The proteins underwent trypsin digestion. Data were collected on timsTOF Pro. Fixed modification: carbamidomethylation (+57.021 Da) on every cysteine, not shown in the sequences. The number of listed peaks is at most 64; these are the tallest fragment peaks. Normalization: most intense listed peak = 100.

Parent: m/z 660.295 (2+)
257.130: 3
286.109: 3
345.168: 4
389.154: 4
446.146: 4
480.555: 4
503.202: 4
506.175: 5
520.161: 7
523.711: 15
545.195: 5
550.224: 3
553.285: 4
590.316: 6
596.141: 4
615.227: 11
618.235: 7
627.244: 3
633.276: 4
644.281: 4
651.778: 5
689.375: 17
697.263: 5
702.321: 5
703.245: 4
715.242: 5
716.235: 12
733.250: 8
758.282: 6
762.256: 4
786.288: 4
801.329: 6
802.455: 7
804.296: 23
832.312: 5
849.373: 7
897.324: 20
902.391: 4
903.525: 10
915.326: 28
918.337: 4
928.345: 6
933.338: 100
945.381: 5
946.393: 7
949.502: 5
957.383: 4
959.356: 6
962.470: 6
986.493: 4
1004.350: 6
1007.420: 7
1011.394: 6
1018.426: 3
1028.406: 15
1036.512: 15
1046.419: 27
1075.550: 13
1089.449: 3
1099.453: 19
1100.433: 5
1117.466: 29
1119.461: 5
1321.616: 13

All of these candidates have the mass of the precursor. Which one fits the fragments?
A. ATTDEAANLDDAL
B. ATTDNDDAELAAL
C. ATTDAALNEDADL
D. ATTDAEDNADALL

B
A count of matched b and y ions gives 1 for A, 7 for B, 0 for C and 0 for D.

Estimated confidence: very strong
Marked peaks: 446.146 (int TDND) | 503.202 (b5) | 618.235 (b6) | 651.778 (precursor-NH3 2+) | 715.242 (b7-H2O) | 716.235 (b7-NH3) | 733.250 (b7) | 786.288 (b8-H2O) | 804.296 (b8) | 915.326 (b9-H2O) | 933.338 (b9) | 1018.426 (a10) | 1028.406 (b10-H2O) | 1046.419 (b10) | 1099.453 (b11-H2O) | 1100.433 (b11-NH3) | 1117.466 (b11)